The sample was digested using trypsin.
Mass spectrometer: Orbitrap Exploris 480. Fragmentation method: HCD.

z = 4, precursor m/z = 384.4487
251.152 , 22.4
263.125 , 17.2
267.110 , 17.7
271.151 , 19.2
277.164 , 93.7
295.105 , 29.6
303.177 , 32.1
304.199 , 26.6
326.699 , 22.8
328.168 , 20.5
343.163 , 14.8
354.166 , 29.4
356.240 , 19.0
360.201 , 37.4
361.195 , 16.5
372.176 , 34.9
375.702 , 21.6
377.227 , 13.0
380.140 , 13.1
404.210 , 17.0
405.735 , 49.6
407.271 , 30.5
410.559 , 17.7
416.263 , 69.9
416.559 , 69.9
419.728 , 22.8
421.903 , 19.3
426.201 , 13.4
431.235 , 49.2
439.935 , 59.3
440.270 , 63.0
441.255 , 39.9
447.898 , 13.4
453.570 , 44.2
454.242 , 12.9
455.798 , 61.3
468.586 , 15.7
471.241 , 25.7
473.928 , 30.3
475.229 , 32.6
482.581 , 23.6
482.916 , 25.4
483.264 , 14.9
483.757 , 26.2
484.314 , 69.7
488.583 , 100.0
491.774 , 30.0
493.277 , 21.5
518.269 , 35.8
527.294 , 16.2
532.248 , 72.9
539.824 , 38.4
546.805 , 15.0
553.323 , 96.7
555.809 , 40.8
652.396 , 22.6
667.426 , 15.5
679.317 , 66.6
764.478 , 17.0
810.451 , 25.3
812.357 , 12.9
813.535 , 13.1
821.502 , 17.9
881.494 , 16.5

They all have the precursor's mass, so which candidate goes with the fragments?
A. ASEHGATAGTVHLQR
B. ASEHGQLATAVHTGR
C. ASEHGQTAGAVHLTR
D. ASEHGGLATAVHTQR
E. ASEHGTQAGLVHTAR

A = ASEHGATAGTVHLQR. Matched b and y ions per candidate: 16 for A, 4 for B, 5 for C, 6 for D and 5 for E.

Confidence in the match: firm
Interpreted peaks: [(277.164, "y4++"), (303.177, "y2"), (326.699, "y5++"), (377.227, "y6++"), (405.735, "y7++"), (416.263, "y3"), (416.559, "y12+++"), (441.255, "y8++"), (483.264, "y9-NH3++"), (488.583, "y14+++"), (491.774, "y9++"), (527.294, "y10++"), (546.805, "y11-H2O++"), (553.323, "y4"), (555.809, "y11++"), (652.396, "y5"), (810.451, "y7"), (881.494, "y8")]